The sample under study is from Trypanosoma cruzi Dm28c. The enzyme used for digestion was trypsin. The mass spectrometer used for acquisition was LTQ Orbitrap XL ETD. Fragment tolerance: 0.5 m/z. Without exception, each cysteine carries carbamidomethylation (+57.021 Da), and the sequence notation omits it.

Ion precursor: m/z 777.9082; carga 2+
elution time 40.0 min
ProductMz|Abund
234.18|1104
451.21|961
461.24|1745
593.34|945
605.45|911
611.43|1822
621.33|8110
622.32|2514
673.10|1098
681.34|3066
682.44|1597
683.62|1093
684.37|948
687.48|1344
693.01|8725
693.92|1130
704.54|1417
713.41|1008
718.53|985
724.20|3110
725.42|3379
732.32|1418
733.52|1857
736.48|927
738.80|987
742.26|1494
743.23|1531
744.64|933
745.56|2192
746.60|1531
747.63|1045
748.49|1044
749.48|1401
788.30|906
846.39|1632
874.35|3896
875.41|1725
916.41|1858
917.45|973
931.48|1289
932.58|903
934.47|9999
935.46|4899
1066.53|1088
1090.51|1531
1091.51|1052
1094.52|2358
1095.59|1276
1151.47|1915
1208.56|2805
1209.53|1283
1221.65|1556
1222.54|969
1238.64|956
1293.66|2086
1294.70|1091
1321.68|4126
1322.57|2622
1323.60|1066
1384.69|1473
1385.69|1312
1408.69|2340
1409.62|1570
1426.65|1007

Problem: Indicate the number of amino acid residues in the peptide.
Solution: 15 residues.

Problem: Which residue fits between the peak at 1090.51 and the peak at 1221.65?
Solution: The gap amounts to 131.14; the matching residue is methionine (M) at residue mass 131.04.

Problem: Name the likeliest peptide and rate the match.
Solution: AVYMRPGVGYGGLSK - 0.99

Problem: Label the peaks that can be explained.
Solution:
| m/z | ion |
|---|---|
| 234.18 | y2 |
| 461.24 | y5 |
| 593.34 | a5 |
| 611.43 | y12(2+) |
| 621.33 | b5 |
| 622.32 | b5 M+1 |
| 681.34 | y7 |
| 682.44 | y7 M+1 |
| 693.01 | y13(2+) |
| 874.35 | b8 |
| 875.41 | b8 M+1 |
| 916.41 | y10-H2O |
| 931.48 | b9 |
| 932.58 | b9 M+1 |
| 934.47 | y10 |
| 935.46 | y10 M+1 |
| 1066.53 | a10 |
| 1090.51 | y11 |
| 1091.51 | y11 M+1 |
| 1094.52 | b10 |
| 1095.59 | b10 M+1 |
| 1151.47 | b11 |
| 1208.56 | b12 |
| 1209.53 | b12 M+1 |
| 1221.65 | y12 |
| 1222.54 | y12 M+1 |
| 1293.66 | a13 |
| 1321.68 | b13 |
| 1322.57 | b13 M+1 |
| 1384.69 | y13 |
| 1385.69 | y13 M+1 |
| 1408.69 | b14 |
| 1409.62 | b14 M+1 |

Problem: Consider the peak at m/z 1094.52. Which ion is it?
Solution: The peak at m/z 1094.52 is the ion b10, which here means the first 10 residues (AVYMRPGVGY), charge 1+.

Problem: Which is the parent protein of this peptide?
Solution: Ribosomal protein S19 (TCDM_13966, V5DM12), residues 80 to 94.

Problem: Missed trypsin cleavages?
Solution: Count: 0.